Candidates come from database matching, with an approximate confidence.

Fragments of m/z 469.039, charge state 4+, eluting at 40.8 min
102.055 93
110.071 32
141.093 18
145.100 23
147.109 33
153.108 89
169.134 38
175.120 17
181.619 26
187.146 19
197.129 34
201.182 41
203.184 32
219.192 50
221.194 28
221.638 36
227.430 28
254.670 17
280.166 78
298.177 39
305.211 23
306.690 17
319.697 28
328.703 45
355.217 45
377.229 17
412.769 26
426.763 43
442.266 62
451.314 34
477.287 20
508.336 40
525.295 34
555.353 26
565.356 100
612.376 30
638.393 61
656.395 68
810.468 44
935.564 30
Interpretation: (+304.21)-HLTPVTLELGGK(+304.21) (prob. 0.99)
Chemical formula: C71[13C]14H145N21[15N]2O23
Monoisotopic mass: 1872.1294 Da
Intensity explained: 54%
Bonds covered: 9 of 11
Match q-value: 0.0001
Precursor neutral mass: 1872.127 Da
Order not fixed by the main ion series: L7-L9
Explained peaks: {"451.314": "y1 +K(+304.21)", "508.336": "y2 +G", "254.670": "y2²⁺", "565.356": "y3 +G", "442.266": "b1 +(+304.21)-H", "221.638": "b1²⁺", "555.353": "b2 +L", "656.395": "b3 +T", "328.703": "b3²⁺", "377.229": "b4²⁺ +P", "426.763": "b5²⁺ +V", "477.287": "b6²⁺ +T", "638.393": "b3-H2O", "319.697": "b3-H2O²⁺", "935.564": "b6-H2O", "169.134": "internal PV-CO", "197.129": "internal PV", "102.055": "imm E", "110.071": "imm H", "305.211": "cleaved tag"}

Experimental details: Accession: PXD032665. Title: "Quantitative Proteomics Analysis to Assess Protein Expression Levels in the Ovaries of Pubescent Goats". Material from Capra hircus was analysed. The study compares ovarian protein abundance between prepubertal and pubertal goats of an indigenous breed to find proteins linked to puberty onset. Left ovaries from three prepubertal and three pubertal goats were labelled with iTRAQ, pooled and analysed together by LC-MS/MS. Conditions of this sample: strain: Anhui white goat; material: ovary; itraq mix: prepubertal and pubertal ovaries. Digestion was done with trypsin. The experiment used Q Exactive HF as its mass spectrometer.